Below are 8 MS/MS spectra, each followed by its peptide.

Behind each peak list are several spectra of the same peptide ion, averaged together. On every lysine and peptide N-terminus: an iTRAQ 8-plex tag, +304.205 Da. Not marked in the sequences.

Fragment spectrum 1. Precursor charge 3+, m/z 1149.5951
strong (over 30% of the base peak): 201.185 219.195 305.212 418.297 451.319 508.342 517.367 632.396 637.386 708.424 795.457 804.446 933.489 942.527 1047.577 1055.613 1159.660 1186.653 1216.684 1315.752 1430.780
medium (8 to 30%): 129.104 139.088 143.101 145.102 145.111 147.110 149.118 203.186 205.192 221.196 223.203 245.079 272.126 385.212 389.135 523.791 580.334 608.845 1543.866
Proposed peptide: LVDGDELIGVDLTSGEDEVMLFSAEGK 99%
Annotated peaks:
| m/z | ion |
|---|---|
| 1159.660 | b8 |
| 933.489 | b6 |
| 795.457 | y5 |
| 508.342 | y2 |
| 942.527 | y6 |
| 418.297 | b1 |
| 632.396 | b3 |
| 1216.684 | b9 |
| 637.386 | y3 |
| 1315.752 | b10 |
| 708.424 | y4 |
| 517.367 | b2 |
| 1186.653 | y8 |
| 804.446 | b5 |
| 451.319 | y1 |
| 1430.780 | b11 |
| 1055.613 | y7 |
| 305.212 | cleaved tag |
| 245.079 | int DE |
| 1543.866 | b12 |
| 272.126 | int VDG |
| 385.212 | int IGVD |
| 389.135 | int SGED |

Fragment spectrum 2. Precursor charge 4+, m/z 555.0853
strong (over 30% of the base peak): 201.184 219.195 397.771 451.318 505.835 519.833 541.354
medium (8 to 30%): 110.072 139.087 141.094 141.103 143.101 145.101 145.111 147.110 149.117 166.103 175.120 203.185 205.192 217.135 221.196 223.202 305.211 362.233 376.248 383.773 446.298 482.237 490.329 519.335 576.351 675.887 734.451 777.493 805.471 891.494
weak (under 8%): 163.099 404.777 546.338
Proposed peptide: KAPEGMQIFGVK 90%
Annotated peaks:
| m/z | ion |
|---|---|
| 451.318 | y1 |
| 305.211 | cleaved tag |
| 675.887 | b7²⁺ |
| 404.777 | b2²⁺ |
| 546.338 | b5²⁺ |

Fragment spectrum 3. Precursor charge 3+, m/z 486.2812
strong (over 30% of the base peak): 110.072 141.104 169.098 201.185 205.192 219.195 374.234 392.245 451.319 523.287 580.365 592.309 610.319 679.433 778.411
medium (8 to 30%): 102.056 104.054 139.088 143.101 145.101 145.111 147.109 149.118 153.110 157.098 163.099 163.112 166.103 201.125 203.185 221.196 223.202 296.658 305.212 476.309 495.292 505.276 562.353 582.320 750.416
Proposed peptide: SMSPAVEK 99%
Annotated peaks:
| m/z | ion |
|---|---|
| 451.319 | y1 |
| 610.319 | b3 |
| 592.309 | b3-H2O |
| 580.365 | y2 |
| 778.411 | b5 |
| 392.245 | b1 |
| 169.098 | int PA |
| 141.104 | int PA-CO |
| 523.287 | b2 |
| 679.433 | y3 |
| 305.212 | cleaved tag |
| 562.353 | y2-H2O |
| 750.416 | a5 |
| 104.054 | immonium M |
| 102.056 | immonium E |
| 582.320 | a3 |
| 505.276 | b2-H2O |
| 495.292 | a2 |

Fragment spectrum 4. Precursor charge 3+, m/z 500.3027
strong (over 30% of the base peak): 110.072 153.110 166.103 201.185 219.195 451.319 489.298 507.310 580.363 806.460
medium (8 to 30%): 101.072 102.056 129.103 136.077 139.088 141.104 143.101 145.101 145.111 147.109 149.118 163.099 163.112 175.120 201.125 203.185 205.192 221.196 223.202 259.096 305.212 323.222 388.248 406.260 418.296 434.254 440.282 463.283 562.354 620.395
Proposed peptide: TTIADIEK 99%
Annotated peaks:
| m/z | ion |
|---|---|
| 451.319 | y1 |
| 806.460 | b5 |
| 507.310 | b2 |
| 580.363 | y2 |
| 489.298 | b2-H2O |
| 305.212 | cleaved tag |
| 620.395 | b3 |
| 406.260 | b1 |
| 562.354 | y2-H2O |
| 102.056 | immonium E |

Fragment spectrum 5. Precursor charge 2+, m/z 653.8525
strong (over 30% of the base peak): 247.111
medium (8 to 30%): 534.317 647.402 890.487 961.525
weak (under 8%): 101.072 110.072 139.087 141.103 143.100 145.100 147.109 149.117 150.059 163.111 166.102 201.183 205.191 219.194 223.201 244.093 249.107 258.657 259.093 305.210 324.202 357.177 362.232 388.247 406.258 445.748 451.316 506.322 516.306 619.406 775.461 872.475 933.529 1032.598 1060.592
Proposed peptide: TQLQDAVPM 99%
Annotated peaks:
| m/z | ion |
|---|---|
| 247.111 | y2 |
| 890.487 | b5 |
| 961.525 | b6 |
| 534.317 | b2 |
| 647.402 | b3 |
| 406.258 | b1 |
| 1060.592 | b7 |
| 775.461 | b4 |
| 244.093 | int QD |
| 101.072 | immonium Q |
| 305.210 | cleaved tag |
| 516.306 | b2-H2O |
| 933.529 | a6 |
| 150.059 | y1 |
| 619.406 | a3 |
| 1032.598 | a7 |
| 357.177 | int LQD |
| 506.322 | a2 |
| 872.475 | b5-H2O |

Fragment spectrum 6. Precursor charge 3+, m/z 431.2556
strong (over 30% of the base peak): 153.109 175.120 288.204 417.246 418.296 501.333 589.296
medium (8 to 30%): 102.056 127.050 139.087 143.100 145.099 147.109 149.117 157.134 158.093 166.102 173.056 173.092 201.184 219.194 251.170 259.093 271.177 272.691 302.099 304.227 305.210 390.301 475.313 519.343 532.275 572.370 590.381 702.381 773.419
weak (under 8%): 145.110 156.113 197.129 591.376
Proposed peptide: LTALGDELR 99%
Annotated peaks:
| m/z | ion |
|---|---|
| 589.296 | y5 |
| 501.333 | b2-H2O |
| 175.120 | y1 |
| 418.296 | b1 |
| 288.204 | y2 |
| 417.246 | y3 |
| 702.381 | y6 |
| 519.343 | b2 |
| 305.210 | cleaved tag |
| 145.099 | int TA-CO |
| 158.093 | y1-NH3 |
| 590.381 | b3 |
| 302.099 | int GDE |
| 173.056 | int GD |
| 271.177 | y2-NH3 |
| 572.370 | b3-H2O |
| 102.056 | immonium E |
| 532.275 | y4 |
| 390.301 | a1 |
| 773.419 | y7 |
| 173.092 | int TA |
| 591.376 | b3 isotope |

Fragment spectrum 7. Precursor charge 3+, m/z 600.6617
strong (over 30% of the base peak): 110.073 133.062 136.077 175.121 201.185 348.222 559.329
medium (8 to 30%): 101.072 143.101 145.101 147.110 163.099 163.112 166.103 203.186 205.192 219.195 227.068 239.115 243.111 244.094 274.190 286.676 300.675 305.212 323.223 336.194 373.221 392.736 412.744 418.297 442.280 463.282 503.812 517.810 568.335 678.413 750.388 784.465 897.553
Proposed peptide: TGHALLHTLYQQN 99%
Annotated peaks:
| m/z | ion |
|---|---|
| 110.073 | immonium H |
| 136.077 | immonium Y |
| 133.062 | y1 |
| 559.329 | b8-H2O²⁺ |
| 336.194 | b4²⁺ |
| 784.465 | b5 |
| 101.072 | immonium Q |
| 897.553 | b6 |
| 392.736 | b5²⁺ |
| 300.675 | b3²⁺ |
| 243.111 | y2-H2O |
| 517.810 | b7²⁺ |
| 244.094 | y2-NH3 |
| 305.212 | cleaved tag |
| 568.335 | b8²⁺ |
| 463.282 | b2 |
| 239.115 | int HT |

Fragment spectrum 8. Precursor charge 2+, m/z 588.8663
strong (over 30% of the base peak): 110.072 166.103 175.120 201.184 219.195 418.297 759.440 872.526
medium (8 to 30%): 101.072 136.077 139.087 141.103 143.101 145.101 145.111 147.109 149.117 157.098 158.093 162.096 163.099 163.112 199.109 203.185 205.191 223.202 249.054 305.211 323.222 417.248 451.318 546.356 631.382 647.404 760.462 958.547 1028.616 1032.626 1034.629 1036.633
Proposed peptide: LQTIIER 99%
Annotated peaks:
| m/z | ion |
|---|---|
| 175.120 | y1 |
| 418.297 | b1 |
| 759.440 | y6 |
| 305.211 | cleaved tag |
| 631.382 | y5 |
| 647.404 | b3 |
| 546.356 | b2 |
| 158.093 | y1-NH3 |
| 417.248 | y3 |
| 101.072 | immonium Q |

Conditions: Biological source: Escherichia coli. Fragmented by HCD.